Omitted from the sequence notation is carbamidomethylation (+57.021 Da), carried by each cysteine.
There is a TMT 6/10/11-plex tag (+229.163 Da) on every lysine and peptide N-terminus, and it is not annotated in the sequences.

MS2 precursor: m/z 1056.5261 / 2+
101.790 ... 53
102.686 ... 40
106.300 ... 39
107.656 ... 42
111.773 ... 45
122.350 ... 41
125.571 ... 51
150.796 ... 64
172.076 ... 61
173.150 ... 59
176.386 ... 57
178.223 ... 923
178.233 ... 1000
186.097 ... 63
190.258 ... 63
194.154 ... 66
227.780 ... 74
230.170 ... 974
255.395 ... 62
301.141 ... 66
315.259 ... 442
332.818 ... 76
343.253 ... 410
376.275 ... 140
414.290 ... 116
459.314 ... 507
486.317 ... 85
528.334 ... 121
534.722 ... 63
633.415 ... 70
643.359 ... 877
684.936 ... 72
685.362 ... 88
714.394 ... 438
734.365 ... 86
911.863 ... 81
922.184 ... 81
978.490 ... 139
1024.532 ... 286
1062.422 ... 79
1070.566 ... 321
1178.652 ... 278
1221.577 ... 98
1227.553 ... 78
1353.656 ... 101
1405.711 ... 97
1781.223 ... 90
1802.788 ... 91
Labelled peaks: tag ion at 230.17, a(1) at 315.26, b(1) at 343.25, y(1) at 376.28, b(2) at 414.29, b(3) at 528.33, b(4) at 643.36, b(5) at 714.39, y(6)-64 at 978.49, precursor-64^2 at 1024.53, b(8) at 1070.57, y(8)-64 at 1221.58
ID: IANDAIQDM[Oxidation]LCDMK
Probability: 0.65
Other candidates: IANDAIQDMLCDM[Oxidation]K [0.35]
These differ only in where the modification sits.
Taxon: Rattus norvegicus

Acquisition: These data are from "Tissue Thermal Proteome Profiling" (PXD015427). The sample is from Rattus norvegicus. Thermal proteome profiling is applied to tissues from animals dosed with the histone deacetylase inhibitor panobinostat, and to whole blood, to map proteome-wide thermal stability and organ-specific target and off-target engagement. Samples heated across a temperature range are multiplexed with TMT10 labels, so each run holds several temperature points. The peptides result from digestion with trypsin. Fragmentation by HCD; spectra measured on Q Exactive.